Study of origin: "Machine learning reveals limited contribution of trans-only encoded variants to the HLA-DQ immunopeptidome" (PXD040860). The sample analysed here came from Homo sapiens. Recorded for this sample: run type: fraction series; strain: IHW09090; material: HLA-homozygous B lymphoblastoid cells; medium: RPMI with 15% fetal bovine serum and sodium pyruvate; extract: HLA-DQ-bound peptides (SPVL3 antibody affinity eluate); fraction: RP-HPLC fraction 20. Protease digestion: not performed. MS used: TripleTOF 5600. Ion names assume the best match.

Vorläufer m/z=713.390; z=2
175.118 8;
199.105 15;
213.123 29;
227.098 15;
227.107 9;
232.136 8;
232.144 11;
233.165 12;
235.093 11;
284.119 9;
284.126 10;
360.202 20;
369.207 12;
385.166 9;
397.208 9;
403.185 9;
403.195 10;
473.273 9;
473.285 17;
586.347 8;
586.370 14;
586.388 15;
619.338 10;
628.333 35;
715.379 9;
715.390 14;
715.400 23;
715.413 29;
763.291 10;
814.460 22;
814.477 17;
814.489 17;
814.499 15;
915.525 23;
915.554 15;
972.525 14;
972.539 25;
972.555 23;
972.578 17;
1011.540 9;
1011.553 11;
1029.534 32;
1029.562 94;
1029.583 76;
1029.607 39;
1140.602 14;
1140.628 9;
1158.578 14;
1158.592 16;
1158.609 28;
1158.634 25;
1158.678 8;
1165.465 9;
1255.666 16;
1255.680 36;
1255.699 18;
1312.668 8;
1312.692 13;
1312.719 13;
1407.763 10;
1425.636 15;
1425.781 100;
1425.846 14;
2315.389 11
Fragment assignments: 175.12 y1, 232.14 y2, 360.20 y3, 473.29 y4, 586.37 y5, 715.41 y6, 814.48 y7, 915.53 y8, 972.56 y9, 1029.56 y10, 1158.61 y11, 1255.67 y12, 628.33 y12++, 1312.69 y13, 397.21 b4, 1011.55 y10-H2O, 1140.60 y11-H2O, 619.34 y12-H2O++, 1425.78 parent, 284.13 int. GPE
First choice: LGPEGGTVELIQGR
Est. probability: 0.99
Mods: none
Monoisotopic mass: 1424.7623 Da
Intensity explained: 41%
Cleavages seen: 13 of 13
Taxon: Homo sapiens
Observed mass: 1424.765 Da
Residues the ladder does not order: none